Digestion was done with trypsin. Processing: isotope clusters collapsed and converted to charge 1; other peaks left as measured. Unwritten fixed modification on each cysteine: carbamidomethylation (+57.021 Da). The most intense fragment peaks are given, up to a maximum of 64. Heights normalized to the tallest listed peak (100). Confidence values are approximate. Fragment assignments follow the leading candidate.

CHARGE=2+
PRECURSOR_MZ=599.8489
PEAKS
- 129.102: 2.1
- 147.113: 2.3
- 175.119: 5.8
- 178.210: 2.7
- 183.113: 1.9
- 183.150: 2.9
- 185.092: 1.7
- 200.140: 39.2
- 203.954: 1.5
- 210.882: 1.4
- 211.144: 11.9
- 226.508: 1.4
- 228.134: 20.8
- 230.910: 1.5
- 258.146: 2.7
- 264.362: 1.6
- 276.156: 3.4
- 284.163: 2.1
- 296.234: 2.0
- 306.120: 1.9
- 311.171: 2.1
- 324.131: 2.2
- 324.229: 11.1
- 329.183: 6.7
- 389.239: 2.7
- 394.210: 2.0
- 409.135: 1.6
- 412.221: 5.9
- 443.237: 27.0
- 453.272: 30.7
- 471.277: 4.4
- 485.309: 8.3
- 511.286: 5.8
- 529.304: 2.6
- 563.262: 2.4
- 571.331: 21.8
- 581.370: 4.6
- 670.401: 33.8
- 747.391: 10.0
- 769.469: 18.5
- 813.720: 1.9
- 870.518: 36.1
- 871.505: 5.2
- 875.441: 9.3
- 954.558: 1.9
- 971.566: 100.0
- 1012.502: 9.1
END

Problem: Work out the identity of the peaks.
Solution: 175.119 [y1 +R] | 443.237 [y4 +PGN] | 571.331 [y5 +K] | 670.401 [y6 +V] | 769.469 [y7 +V] | 870.518 [y8 +T] | 971.566 [y9 +T] | 228.134 [b2 +NI] | 329.183 [b3 +T] | 529.304 [b5 +TV] | 311.171 [b3-H2O] | 412.221 [b4-H2O] | 511.286 [b5-H2O] | 200.140 [a2]

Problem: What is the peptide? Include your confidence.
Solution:
#1 NITTVVKPGNR	0.99

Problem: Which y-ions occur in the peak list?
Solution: y1, y4, y5, y6, y7, y8 and y9.

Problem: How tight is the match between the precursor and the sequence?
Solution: By calculation the m/z is 599.8488, which means an error of +0.2 ppm.